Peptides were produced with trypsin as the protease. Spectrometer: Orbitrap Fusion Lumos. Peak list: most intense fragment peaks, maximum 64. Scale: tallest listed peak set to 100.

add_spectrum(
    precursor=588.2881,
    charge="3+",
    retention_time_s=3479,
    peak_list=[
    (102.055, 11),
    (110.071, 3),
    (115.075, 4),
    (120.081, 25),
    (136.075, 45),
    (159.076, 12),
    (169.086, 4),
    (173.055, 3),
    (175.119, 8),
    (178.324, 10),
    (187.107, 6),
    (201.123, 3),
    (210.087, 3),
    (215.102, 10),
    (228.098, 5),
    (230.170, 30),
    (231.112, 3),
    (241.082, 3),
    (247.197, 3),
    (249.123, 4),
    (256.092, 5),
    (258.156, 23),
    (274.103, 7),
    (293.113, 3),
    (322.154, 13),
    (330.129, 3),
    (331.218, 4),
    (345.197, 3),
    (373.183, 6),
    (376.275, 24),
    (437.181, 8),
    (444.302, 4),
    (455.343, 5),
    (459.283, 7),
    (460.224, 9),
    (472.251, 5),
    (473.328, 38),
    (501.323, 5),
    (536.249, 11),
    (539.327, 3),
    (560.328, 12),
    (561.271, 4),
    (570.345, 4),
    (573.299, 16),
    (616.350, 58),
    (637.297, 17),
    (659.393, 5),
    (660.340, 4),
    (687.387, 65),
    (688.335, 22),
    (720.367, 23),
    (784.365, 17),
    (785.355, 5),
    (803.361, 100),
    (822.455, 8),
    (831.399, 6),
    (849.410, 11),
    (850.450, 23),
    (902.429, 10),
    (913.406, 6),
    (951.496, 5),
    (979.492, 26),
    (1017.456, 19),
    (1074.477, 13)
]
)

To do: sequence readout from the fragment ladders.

The precursor m/z of 588.2881 at charge 3+ translates to a neutral mass of 1761.842 Da.

Reading the y ions from the C-terminus, with water plus a proton (19.018) as the start:
y1 175.119: +156.101 = R
y2 322.154: +147.035 = M(+15.99)
y3 437.181: +115.027 = D
y4 536.249: +99.068 = V
y5 637.297: +101.048 = T
y6 784.365: +147.068 = F
y7 913.406: +129.041 = E
Taking the last y ion from MH+ leaves 849.44 = an unread stretch

b series from the N-terminal end, starting value H+ (1.007):
b1 331.218: +330.211 = T with the terminal +229.16
b2 444.302: +113.084 = L/I
b3 501.323: +57.021 = G
b4 616.350: +115.027 = D
b5 687.387: +71.037 = A
b6 850.450: +163.063 = Y
b7 979.492: +129.042 = E

matched_peptide = [+229.1629]-TLGDAYEFTVDM[+15.9949]R; calculated_mass = 1761.845 Da. The masses do not tell L from I, so that choice is not read from the ladders.

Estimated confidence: 99%
Annotated peaks:
102.055: immonium E
120.081: immonium F
136.075: immonium Y
173.055: GD internal
175.119: y1
187.107: VD-CO internal
201.123: TV internal
210.087: y3-H2O^2
215.102: VD internal
230.170: cleaved tag
231.112: FT-H2O internal
249.123: FT internal
258.156: y2-CH4SO
293.113: YE internal
322.154: y2
331.218: b1
373.183: y3-CH4SO
437.181: y3
444.302: b2
472.251: y4-CH4SO
473.328: a3
501.323: b3
536.249: y4
573.299: y5-CH4SO
616.350: b4
637.297: y5
659.393: a5
687.387: b5
720.367: y6-CH4SO
784.365: y6
822.455: a6
849.410: y7-CH4SO
850.450: b6
913.406: y7
951.496: a7
979.492: b7